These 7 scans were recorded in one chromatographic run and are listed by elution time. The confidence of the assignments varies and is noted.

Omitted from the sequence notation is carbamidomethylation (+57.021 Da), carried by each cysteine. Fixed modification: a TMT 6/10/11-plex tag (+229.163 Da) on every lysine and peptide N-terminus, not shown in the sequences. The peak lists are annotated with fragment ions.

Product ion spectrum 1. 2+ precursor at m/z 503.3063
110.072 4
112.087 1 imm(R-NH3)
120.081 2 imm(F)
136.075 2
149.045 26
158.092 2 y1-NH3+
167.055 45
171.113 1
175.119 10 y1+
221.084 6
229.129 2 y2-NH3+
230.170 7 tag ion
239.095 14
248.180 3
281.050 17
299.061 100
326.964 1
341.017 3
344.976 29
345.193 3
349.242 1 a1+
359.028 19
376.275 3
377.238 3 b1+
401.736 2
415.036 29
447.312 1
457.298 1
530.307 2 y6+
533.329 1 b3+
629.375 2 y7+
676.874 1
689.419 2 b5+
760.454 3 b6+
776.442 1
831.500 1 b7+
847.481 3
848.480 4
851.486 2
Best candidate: FVGVGAAR
Certainty: probable

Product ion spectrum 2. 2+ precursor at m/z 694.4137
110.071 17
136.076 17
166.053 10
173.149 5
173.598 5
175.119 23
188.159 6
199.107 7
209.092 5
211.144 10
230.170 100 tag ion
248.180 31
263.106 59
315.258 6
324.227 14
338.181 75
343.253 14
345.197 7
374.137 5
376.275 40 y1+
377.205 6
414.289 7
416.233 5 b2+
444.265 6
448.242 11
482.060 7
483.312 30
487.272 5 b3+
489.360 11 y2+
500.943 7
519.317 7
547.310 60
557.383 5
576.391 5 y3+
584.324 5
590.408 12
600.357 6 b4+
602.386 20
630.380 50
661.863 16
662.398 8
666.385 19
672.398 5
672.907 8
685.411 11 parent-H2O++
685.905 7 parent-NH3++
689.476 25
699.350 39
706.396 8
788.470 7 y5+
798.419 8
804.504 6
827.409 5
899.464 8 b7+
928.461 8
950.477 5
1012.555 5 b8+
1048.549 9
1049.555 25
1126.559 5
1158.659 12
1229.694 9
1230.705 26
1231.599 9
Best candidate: AN(deam)ALPDSIK
Certainty: favoured

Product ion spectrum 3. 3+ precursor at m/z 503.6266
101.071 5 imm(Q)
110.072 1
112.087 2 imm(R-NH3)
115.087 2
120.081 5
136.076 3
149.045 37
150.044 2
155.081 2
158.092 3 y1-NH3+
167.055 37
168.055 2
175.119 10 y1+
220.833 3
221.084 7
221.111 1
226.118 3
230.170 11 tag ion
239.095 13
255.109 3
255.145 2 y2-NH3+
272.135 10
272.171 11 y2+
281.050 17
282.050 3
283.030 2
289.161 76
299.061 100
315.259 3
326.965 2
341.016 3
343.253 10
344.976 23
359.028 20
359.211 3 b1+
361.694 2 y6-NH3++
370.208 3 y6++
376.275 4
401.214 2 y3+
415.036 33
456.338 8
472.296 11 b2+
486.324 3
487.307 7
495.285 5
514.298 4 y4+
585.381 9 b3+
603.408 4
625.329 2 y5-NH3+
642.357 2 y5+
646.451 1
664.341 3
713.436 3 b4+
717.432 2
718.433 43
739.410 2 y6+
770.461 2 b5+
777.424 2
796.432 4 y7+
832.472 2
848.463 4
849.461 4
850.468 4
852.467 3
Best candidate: ELLQGPQIEPR
Certainty: probable

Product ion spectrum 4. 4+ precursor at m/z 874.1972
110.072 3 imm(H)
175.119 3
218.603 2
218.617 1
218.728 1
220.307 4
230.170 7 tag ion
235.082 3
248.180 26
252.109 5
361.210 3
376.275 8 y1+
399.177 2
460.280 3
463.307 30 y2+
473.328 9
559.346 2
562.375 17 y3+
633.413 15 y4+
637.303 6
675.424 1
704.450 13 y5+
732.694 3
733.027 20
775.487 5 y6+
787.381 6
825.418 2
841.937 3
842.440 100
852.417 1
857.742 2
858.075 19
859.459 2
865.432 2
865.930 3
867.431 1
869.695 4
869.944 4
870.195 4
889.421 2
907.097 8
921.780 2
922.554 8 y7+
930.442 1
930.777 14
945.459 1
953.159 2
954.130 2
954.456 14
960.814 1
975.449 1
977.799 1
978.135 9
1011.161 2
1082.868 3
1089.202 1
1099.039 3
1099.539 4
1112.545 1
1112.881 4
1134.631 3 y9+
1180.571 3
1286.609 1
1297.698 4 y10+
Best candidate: VKYEDLGTHTTESCDYPDFAAAVSK as its M+2 isotope
Certainty: probable

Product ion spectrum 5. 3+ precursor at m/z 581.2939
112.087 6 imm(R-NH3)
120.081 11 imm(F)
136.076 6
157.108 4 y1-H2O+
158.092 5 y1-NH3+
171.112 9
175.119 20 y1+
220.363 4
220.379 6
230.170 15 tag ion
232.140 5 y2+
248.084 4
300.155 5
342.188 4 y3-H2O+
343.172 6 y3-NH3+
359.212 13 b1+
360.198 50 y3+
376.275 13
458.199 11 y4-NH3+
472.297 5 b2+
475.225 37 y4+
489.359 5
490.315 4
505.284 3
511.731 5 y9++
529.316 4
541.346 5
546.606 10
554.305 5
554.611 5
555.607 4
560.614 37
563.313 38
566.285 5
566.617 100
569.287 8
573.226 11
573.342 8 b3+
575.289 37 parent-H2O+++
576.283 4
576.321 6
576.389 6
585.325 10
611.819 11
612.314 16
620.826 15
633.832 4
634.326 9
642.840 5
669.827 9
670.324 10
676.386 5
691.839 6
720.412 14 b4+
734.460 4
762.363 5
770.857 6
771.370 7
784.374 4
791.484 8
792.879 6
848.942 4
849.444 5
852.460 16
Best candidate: EITFPIIADDQGR and a calcium ion in place of two protons (+37.947 Da), position not fixed by the fragments
Certainty: probable

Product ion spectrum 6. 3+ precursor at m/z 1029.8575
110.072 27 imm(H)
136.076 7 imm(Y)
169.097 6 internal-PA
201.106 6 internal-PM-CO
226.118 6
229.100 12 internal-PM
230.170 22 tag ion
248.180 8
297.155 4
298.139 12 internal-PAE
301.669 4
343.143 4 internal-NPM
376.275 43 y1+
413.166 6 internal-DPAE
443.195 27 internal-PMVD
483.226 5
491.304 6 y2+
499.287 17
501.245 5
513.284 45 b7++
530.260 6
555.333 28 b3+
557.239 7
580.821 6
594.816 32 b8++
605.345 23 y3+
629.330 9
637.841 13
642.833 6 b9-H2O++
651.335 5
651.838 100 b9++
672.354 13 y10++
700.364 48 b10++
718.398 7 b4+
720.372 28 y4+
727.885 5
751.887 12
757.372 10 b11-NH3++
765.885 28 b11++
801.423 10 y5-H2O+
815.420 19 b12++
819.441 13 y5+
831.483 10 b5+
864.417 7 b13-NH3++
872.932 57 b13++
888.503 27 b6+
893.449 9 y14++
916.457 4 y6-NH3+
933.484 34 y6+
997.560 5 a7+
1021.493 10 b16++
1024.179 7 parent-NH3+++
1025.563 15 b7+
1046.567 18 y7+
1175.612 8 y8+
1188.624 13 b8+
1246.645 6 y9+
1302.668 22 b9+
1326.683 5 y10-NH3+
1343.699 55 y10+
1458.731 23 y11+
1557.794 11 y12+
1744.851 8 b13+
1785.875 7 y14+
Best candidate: PLDYLGHYNPMVDPAEINVDNDK
Certainty: secure

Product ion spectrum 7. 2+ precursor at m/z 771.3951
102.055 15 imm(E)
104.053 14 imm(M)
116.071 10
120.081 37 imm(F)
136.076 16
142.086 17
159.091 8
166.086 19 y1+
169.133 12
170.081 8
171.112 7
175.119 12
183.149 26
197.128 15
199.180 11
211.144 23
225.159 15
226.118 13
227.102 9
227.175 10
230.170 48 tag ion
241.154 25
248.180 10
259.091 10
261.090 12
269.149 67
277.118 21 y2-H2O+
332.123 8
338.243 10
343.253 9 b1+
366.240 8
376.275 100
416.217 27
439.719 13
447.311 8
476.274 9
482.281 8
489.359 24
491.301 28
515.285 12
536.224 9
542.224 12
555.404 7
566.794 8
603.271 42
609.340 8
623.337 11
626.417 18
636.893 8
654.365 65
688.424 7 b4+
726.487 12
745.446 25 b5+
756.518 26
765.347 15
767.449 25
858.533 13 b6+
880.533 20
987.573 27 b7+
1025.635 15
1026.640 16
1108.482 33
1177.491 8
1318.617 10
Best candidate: LTMLGLEMEEF
Certainty: probable

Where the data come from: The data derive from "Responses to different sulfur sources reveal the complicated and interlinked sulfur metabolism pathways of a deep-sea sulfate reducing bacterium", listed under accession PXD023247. The analysed material came from Oceanidesulfovibrio marinus. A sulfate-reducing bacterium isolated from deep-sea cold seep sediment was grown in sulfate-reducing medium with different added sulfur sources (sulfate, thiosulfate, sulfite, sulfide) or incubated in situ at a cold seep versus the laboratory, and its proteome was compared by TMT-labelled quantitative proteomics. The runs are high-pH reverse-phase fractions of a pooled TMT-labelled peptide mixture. Sample conditions: run type: fraction series; strain: CS1; material: cells. Peptides were produced with trypsin as the protease. Note that the data were acquired on Q Exactive Plus with HCD fragmentation.